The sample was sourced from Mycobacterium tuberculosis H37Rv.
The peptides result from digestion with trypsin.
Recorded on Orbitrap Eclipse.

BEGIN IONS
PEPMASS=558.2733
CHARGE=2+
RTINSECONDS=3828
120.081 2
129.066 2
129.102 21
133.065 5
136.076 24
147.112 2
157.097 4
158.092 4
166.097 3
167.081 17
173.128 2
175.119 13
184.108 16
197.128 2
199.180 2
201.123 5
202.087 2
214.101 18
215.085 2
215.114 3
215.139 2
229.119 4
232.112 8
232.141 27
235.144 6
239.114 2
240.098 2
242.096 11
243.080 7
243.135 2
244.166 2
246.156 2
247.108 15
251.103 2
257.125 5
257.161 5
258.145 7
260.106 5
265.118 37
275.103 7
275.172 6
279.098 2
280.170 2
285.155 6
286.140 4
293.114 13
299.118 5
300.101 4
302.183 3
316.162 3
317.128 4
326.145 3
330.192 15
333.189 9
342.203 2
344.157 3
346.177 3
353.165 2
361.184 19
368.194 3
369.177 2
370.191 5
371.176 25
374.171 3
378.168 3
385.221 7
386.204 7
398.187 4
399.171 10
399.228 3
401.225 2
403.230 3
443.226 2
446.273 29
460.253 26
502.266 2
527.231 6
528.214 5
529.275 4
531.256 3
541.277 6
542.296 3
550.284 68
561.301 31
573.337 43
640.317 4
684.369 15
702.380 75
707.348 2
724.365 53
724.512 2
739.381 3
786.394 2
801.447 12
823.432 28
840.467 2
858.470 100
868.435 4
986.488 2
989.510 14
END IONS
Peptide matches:
* EYVYDLTGR (confidence 0.99)
PTMs: none
Calculated monoisotopic mass: 1114.5295 Da
Explained intensity: 28%
Cleavages seen: 8 of 8
Labelled peaks:
* 724.365 = y6
* 265.118 = a2
* 561.301 = y5
* 446.273 = y4
* 823.432 = y7
* 232.141 = y2
* 136.076 = immonium Y
* 293.114 = b2
* 175.119 = y1
* 333.189 = y3
* 275.103 = b2-H2O
* 158.092 = y1-NH3
* 374.171 = b3-H2O
* 215.114 = y2-NH3
* 378.168 = internal-VYD
* 316.162 = y3-NH3
* 986.488 = y8